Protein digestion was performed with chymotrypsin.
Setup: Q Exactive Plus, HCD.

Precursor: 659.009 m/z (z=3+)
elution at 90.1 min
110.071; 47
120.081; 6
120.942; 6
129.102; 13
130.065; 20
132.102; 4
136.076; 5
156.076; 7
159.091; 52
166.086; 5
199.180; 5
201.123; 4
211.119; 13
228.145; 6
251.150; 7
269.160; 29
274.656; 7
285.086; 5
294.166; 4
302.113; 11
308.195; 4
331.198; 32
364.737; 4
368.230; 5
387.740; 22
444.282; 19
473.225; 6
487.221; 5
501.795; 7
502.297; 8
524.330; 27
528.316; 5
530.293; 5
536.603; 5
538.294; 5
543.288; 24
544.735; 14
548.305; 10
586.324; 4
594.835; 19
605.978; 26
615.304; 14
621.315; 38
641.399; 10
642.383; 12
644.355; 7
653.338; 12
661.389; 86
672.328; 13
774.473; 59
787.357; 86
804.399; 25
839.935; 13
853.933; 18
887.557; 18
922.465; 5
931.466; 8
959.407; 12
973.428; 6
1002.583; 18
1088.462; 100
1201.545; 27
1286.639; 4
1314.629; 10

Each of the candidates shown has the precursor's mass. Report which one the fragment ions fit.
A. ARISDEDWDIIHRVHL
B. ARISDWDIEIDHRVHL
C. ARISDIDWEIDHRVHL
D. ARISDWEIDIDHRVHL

It's A: ARISDEDWDIIHRVHL. Matches (b and y ions) = 26 for A, 12 for B, 12 for C and 12 for D.

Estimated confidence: secure, 99%
Peak labels:
b9	1088.462
b7	787.357
y5	661.389
y6	774.473
immonium W	159.091
immonium H	110.071
y5^2	331.198
y2	269.160
y4	524.330
b10	1201.545
b13^2	804.399
b5	543.288
y6^2	387.740
y9^2	594.835
y7^2	444.282
b14^2	853.933
y8	1002.583
y7	887.557
b9^2	544.735
b6	672.328
b2-NH3	211.119
precursor-NH3^3	653.338
internal-DW	302.113
b11	1314.629
y8^2 isotope	502.297
y5-NH3	644.355
y8^2	501.795
y2-H2O	251.150
b2	228.145
b8	973.428
internal-HRVH	530.293
b8^2	487.221
b15^2	922.465
y3	368.230
y1	132.102
a11	1286.639
internal-IS	201.123
y9-NH3^2	586.324
internal-HR	294.166